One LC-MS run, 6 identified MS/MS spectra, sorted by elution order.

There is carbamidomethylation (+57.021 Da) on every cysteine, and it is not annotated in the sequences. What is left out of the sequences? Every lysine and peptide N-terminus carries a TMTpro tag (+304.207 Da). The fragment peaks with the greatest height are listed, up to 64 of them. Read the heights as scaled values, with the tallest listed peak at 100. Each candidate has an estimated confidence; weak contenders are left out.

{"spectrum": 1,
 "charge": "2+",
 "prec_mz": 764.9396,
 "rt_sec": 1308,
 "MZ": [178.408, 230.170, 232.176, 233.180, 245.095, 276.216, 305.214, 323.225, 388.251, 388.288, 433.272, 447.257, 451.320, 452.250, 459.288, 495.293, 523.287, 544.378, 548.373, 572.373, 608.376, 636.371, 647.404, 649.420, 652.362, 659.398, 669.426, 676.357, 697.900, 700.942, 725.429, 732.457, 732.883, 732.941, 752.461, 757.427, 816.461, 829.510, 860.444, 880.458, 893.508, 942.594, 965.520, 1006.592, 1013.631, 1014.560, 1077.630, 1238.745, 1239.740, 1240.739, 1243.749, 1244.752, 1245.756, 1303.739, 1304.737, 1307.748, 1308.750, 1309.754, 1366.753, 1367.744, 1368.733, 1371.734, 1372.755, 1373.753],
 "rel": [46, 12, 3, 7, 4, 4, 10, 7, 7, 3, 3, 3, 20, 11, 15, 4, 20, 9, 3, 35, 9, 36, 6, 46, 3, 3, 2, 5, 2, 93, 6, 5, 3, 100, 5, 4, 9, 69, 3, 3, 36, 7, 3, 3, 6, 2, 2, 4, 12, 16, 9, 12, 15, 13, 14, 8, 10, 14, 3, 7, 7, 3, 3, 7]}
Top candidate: M(ox)ALPM(ox)PTK [99%]
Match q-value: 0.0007 | Species: Homo sapiens
Peak identities:
732.941 → precursor-CH4SO++
829.510 → y5-CH4SO+
649.420 → y3+
636.371 → b3+
893.508 → y5+
572.373 → b3-CH4SO+
523.287 → b2+
451.320 → y1+
459.288 → b2-CH4SO+
452.250 → b1+
305.214 → whole tag
816.461 → b5-CH4SO+
608.376 → a3+
942.594 → y6-CH4SO+
1013.631 → y7-CH4SO+
732.457 → y4-CH4SO+
495.293 → a2+
1006.592 → y6+
880.458 → b5+
447.257 → y5++
669.426 → b4-CH4SO+
1077.630 → y7+
1014.560 → b7-CH4SO+

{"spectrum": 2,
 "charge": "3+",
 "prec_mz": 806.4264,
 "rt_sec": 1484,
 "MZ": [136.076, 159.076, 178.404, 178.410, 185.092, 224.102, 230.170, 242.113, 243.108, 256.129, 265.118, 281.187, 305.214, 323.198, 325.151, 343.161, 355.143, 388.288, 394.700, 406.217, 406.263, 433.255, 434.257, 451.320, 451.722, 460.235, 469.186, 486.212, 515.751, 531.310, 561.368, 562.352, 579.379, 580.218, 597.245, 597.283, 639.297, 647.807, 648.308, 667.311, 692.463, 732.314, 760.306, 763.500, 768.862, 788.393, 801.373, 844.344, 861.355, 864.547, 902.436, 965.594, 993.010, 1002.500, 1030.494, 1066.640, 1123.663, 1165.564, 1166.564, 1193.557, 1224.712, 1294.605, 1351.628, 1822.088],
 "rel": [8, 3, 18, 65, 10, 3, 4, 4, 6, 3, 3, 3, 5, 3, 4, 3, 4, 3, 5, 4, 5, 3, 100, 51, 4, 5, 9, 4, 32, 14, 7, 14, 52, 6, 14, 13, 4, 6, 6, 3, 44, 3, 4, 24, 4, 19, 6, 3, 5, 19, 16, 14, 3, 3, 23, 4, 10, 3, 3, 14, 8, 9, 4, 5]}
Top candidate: EPPCNQYTGTTTALQK [99%]
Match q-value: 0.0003 | Species: Homo sapiens
Peak identities:
434.257 → b1+
579.379 → y2+
451.320 → y1+
692.463 → y3+
763.500 → y4+
1030.494 → b6+
788.393 → b4+
864.547 → y5+
902.436 → b5+
562.352 → y2-NH3+
597.245 → internal-PPCNQ
965.594 → y6+
531.310 → b2+
1193.557 → b7+
1123.663 → y8+
469.186 → internal-PPCN
1294.605 → b8+
1224.712 → y9+
136.076 → Imm-Y
561.368 → y2-H2O+
243.108 → internal-NQ
406.263 → a1+
305.214 → whole tag
1066.640 → y7+
760.306 → internal-PPCNQY
1351.628 → b9+
355.143 → internal-PPC
159.076 → internal-TG
265.118 → internal-YT
1002.500 → a6+
1166.564 → a7+ 13C
1165.564 → a7+

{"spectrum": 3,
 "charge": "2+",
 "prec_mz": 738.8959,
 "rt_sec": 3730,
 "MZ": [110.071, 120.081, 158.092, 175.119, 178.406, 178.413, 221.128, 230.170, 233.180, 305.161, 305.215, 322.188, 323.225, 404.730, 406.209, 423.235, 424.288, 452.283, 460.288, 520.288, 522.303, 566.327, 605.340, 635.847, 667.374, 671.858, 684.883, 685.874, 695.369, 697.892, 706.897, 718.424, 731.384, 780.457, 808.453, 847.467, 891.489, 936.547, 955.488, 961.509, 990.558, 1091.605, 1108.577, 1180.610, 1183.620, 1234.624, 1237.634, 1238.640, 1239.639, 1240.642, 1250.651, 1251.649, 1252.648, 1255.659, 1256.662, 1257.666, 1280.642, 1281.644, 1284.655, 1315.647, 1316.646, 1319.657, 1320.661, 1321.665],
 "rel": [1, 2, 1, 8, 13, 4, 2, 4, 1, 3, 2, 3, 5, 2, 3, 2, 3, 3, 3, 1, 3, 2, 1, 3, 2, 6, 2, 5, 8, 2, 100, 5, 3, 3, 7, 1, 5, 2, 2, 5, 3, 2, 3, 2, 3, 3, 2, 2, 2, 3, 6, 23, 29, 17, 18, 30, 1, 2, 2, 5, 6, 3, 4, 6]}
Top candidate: FNELM(ox)VTFR [90%]
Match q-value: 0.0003 | Species: Homo sapiens
Peak identities:
706.897 → precursor-CH4SO++
175.119 → y1+
695.369 → b3+
808.453 → b4+
961.509 → y8-CH4SO+
891.489 → b5-CH4SO+
718.424 → y6-CH4SO+
452.283 → b1+
780.457 → a4+
406.209 → y3-NH3+
322.188 → y2+
424.288 → a1+
305.161 → y2-NH3+
990.558 → b6-CH4SO+
522.303 → y4+
423.235 → y3+
955.488 → b5+
667.374 → a3+
305.215 → whole tag
1284.655 → b8-H2O+
566.327 → b2+
1091.605 → b7-CH4SO+
120.081 → Imm-F
158.092 → y1-NH3+
605.340 → y5-CH4SO+
847.467 → y7-CH4SO+

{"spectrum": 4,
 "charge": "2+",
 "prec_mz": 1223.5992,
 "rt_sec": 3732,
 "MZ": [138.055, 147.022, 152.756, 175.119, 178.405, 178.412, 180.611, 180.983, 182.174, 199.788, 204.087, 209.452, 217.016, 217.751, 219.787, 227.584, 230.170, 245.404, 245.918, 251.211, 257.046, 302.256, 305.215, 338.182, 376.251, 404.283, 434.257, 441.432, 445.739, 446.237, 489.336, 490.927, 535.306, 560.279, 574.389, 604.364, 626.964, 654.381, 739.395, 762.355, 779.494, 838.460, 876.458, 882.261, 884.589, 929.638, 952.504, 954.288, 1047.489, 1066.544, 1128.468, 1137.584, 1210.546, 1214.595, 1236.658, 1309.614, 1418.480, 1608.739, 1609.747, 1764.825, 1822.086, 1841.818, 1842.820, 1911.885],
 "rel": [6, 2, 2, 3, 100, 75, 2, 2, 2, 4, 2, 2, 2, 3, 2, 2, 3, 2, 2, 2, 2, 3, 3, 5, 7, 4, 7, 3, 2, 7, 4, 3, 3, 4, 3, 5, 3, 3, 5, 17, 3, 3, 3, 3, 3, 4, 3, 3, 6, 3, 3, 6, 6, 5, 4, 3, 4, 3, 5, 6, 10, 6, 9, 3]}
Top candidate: ETFGVNNAVYGIDAMNPSSR [99%]
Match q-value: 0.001 | Species: Homo sapiens
Peak identities:
762.355 → y7+
446.237 → y4+
434.257 → b1+
1210.546 → y11+
1764.825 → y17+
1047.489 → y10+
1137.584 → b8+
1214.595 → precursor-H2O++
739.395 → b4+
1609.747 → y15+ 13C
560.279 → y5+
1236.658 → b9+
535.306 → b2+
1309.614 → y12+
1608.739 → y15+
305.215 → whole tag
838.460 → b5+
1911.885 → y18+
654.381 → a3+
175.119 → y1+
1066.544 → b7+
952.504 → b6+

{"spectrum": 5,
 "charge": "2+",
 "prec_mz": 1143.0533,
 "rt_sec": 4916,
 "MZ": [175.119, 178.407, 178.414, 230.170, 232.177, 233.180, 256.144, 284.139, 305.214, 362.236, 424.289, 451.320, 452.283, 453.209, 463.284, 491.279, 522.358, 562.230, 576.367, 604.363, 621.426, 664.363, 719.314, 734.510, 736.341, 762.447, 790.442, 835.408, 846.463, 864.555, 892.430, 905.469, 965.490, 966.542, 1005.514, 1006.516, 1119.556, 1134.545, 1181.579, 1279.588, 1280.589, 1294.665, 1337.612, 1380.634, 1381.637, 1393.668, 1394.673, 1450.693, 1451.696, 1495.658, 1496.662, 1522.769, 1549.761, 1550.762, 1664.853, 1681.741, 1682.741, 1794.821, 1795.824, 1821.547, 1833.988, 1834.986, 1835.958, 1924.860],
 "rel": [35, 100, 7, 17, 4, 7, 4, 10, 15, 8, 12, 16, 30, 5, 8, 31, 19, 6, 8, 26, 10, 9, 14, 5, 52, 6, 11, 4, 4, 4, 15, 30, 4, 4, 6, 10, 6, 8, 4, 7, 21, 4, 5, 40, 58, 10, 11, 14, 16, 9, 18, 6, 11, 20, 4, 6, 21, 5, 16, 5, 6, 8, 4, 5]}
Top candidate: GELWDTCNIGVPWYDR [99%]
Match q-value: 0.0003 | Species: Homo sapiens
Peak identities:
1381.637 → y11+ 13C
736.341 → y5+
1380.634 → y11+
175.119 → y1+
491.279 → b2+
905.469 → b5+
604.363 → b3+
1280.589 → b8+
1550.762 → b11+ 13C
1451.696 → b10+ 13C
305.214 → whole tag
892.430 → y7+
1450.693 → b10+
719.314 → y5-NH3+
1549.761 → b11+
790.442 → b4+
1394.673 → b9+ 13C
1006.516 → b6+
284.139 → internal-PW
1393.668 → b9+
1495.658 → y12+
1134.545 → precursor-NH3++
576.367 → a3+
362.236 → b1+
463.284 → a2+
1279.588 → y10+
1005.514 → y8+
762.447 → a4+
1681.741 → y13+
1119.556 → y9+
562.230 → internal-PWYD
453.209 → y3+
1794.821 → y14+
256.144 → internal-PW-CO
835.408 → y6+

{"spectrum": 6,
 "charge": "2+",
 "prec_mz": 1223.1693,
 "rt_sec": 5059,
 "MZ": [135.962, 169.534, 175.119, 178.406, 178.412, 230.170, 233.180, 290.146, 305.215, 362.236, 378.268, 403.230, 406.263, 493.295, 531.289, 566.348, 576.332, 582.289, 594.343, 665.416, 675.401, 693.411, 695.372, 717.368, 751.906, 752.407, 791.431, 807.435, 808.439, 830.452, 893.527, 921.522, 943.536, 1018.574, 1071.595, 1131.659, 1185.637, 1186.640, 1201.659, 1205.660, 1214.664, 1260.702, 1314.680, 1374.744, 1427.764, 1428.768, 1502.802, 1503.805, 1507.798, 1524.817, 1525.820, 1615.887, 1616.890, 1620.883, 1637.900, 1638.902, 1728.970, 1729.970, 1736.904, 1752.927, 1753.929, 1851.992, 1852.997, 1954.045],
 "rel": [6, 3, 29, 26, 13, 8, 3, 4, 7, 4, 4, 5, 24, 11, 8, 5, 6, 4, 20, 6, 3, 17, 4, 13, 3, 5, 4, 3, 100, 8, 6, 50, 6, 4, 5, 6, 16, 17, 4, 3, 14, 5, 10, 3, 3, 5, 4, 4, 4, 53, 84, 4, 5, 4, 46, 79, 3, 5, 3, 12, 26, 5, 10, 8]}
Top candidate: TSTVDLPIENQLLWQIDR [99%]
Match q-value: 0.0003 | Species: Homo sapiens
Peak identities:
808.439 → b5+
1525.820 → y12+ 13C
1638.902 → y13+ 13C
1524.817 → y12+
921.522 → b6+
1637.900 → y13+
175.119 → y1+
1753.929 → y14+ 13C
406.263 → b1+
594.343 → b3+
693.411 → b4+
1186.640 → y9+ 13C
1185.637 → y9+
1214.664 → precursor-NH3++
717.368 → y5+
1752.927 → y14+
493.295 → b2+
1314.680 → y10+
830.452 → y6+
531.289 → y4+
305.215 → whole tag
1131.659 → b8+
893.527 → a6+
665.416 → a4+
576.332 → b3-H2O+
943.536 → y7+
1071.595 → y8+
1616.890 → b12+ 13C
1729.970 → b13+ 13C
566.348 → a3+
403.230 → y3+
1260.702 → b9+
1851.992 → y15+
1428.768 → y11+ 13C
1615.887 → b12+
378.268 → a1+
290.146 → y2+
1507.798 → y12-NH3+
695.372 → internal-PIENQL
1620.883 → y13-NH3+
582.289 → internal-PIENQ
1503.805 → b11+ 13C
1502.802 → b11+
1018.574 → b7+
675.401 → b4-H2O+
1427.764 → y11+
1728.970 → b13+
1374.744 → b10+

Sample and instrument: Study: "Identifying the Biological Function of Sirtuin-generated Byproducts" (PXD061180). Sample species: Homo sapiens. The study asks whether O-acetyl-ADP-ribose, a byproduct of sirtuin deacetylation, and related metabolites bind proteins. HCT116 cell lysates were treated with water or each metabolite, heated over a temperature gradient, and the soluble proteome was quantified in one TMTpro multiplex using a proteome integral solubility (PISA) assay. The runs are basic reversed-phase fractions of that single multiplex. Conditions of this sample: strain: HCT116; material: cell lysate; extract: soluble fraction after 48-58 °C heat gradient; multiplexed treatments: water control, O-acetyl-ADP-ribose, ADP-ribose, nicotinamide, NAD, AMP (1 mM each). The digest was prepared with trypsin. Measured on Orbitrap Fusion Lumos (HCD).